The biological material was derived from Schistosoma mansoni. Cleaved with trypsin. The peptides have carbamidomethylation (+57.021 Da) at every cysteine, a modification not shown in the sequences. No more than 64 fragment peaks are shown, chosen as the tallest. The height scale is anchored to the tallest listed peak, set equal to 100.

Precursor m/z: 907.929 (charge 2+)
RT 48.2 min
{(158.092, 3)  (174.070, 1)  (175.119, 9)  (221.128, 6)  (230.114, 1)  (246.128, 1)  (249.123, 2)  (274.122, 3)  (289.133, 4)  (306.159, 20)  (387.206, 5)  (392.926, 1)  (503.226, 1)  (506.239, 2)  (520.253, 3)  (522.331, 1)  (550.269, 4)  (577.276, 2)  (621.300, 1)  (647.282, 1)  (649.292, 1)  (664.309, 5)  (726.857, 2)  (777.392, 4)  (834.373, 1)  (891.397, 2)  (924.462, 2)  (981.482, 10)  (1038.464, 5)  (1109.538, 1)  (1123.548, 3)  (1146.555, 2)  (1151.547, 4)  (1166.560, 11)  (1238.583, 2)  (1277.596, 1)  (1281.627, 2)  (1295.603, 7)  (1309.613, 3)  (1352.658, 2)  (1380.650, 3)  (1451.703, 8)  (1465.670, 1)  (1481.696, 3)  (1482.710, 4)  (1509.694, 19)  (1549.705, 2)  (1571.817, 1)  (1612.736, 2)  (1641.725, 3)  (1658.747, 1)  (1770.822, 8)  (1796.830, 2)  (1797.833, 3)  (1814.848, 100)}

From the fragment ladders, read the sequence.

The precursor's neutral mass is 1813.843 Da, given m/z 907.929 and charge 2+.

y ladder (C-terminus first), start = water + proton (19.018):
y1 175.119: +156.101 = R
y2 306.159: +131.040 = M
y4 506.239: +200.080 = a gap that may be A + E (this step gives no order)
y5 577.276: +71.037 = A
y6 664.309: +87.033 = S
y7 777.392: +113.083 = L/I
y8 924.462: +147.070 = F
y9 981.482: +57.020 = G
y10 1109.538: +128.056 = Q
y11 1166.560: +57.022 = G
y12 1295.603: +129.043 = E
y13 1451.703: +156.100 = R
Gap from the last y ion to MH+: 363.15 = a gap, not read here

The b series goes from the N-terminus, and its starting value is a proton (1.007):
b2 249.123: +248.116 = a gap that may be F + T (this step gives no order)
b4 520.253: +271.130 = a gap that may be D + R (this step gives no order)
b5 649.292: +129.039 = E
b7 834.373: +185.081 = a gap that may be A + N, or G + Q (this step gives no order)
b8 891.397: +57.024 = G
b9 1038.464: +147.067 = F
b10 1151.547: +113.083 = L/I
b11 1238.583: +87.036 = S
b12 1309.613: +71.030 = A
b13 1380.650: +71.037 = A
b14 1509.694: +129.044 = E
How far from the last b ion to MH+ minus water? 287.15 = a gap that may be M + R, or T + W (this step gives no order)

Joining the ladders at b 249.123 and y 1451.703: 115.03 = D

What the steps support is [gap 248.116]DREGQGFLSAAEMR; they leave the rest open. Each L may be isoleucine.

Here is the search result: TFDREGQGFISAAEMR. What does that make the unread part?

248.116: TF, 248.116 by calculation
Whole peptide: calculated 1813.842 Da, measured 1813.843.

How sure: confident
Annotated peaks: 175.12 y1; 306.16 y2; 506.24 y4; 577.28 y5; 664.31 y6; 777.39 y7; 924.46 y8; 981.48 y9; 1109.54 y10; 1166.56 y11; 1295.60 y12; 1451.70 y13; 249.12 b2; 520.25 b4; 649.29 b5; 834.37 b7; 891.40 b8; 1038.46 b9; 1151.55 b10; 1238.58 b11; 1309.61 b12; 1380.65 b13; 1509.69 b14; 158.09 y1-NH3; 289.13 y2-NH3; 647.28 y6-NH3; 1277.60 y12-H2O; 1549.71 y14-NH3; 503.23 b4-NH3; 221.13 a2; 621.30 a5; 1123.55 a10; 1281.63 a12; 1352.66 a13; 1481.70 a14; 1814.85 p; 230.11 int(SAA); 1482.71 a14 13C